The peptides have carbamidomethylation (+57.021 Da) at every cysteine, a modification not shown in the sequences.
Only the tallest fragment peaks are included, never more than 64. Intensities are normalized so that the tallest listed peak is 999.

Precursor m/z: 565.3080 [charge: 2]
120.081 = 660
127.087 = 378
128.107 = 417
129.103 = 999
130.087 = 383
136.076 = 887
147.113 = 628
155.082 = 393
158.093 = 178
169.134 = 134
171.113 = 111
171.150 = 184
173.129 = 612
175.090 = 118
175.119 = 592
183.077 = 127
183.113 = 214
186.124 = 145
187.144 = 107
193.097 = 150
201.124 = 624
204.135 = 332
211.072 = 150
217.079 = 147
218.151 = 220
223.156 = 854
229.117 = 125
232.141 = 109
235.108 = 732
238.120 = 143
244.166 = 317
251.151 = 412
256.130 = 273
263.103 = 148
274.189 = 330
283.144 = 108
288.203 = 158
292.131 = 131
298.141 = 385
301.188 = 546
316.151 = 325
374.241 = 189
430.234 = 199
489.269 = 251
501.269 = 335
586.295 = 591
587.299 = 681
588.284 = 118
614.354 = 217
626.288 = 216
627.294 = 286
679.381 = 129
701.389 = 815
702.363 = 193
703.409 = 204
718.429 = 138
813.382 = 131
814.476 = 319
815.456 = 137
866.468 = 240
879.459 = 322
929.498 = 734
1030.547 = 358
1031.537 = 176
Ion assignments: 147.11 = y1; 204.14 = y2; 374.24 = y4; 489.27 = y5; 879.46 = y9; 251.15 = b2; 129.10 = y1-H2O; 130.09 = y1-NH3; 186.12 = y2-H2O; 223.16 = a2; 120.08 = imm F
Peptide call: HIGSFVDGIGK
Confidence: 90%
Next best: none in contention
Precursor error: +7.7 ppm | Intensity explained: 25% | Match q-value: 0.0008 | Organism: Bombyx mori | Measured neutral mass: 1128.601 Da | Order taken from the database: H1-I2, G3-V6, G8-I9

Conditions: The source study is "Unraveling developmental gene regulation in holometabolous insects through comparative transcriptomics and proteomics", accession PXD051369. Sample organism: Bombyx mori. Sample details: material: whole animal; time: pupa, day 3 post-pupation; stage: pupa. The proteins were cleaved with trypsin. Fragmentation: HCD; instrument: Orbitrap Exploris 480.